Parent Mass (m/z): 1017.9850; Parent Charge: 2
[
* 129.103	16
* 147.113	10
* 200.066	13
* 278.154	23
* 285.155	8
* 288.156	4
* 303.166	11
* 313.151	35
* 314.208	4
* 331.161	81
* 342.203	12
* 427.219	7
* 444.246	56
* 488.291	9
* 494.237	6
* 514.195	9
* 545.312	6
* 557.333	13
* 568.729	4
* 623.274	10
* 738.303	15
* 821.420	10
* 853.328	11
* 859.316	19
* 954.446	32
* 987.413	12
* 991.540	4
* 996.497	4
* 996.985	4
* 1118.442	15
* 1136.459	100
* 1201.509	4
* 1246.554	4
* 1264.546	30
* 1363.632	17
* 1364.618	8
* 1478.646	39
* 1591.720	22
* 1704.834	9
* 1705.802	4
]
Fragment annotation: y1 (147.113), y2 (278.154), y4 (494.237), y5 (623.274), y6 (738.303), y7 (853.328), y9 (1136.459), y9(2+) (568.729), y10 (1264.546), y11 (1363.632), y12 (1478.646), y13 (1591.720), y14 (1704.834), b3 (331.161), b4 (444.246), b5 (557.333), y1-18 (129.103), y9-18 (1118.442), y10-18 (1246.554), b2-18 (200.066), b3-18 (313.151), a3 (303.166), SII internal (314.208), ILD internal (342.203), PWDD internal (514.195)
What it could be:
- [+43.0058]-SSIILDVKPWDDETDMK [45%]
- [+43.0058]-SSILLDVKPWDDETDMK [45%]

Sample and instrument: Species listed for the study: Spodoptera frugiperda and Trichoplusia ni. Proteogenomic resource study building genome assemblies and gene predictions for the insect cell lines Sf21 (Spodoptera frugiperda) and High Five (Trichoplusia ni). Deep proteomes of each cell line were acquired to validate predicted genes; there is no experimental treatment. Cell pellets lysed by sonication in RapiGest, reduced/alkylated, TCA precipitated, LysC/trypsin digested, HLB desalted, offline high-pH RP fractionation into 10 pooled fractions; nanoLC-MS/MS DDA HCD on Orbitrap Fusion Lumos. The sample: strain: High Five; material: cells; extract: tryptic peptides, high pH reversed-phase prefractionated; method: MaxQuant Andromeda peak list, HCD FTMS. Digestion was done with trypsin. Fragment peaks have been charge-reduced to 1+ wherever their charge could be determined.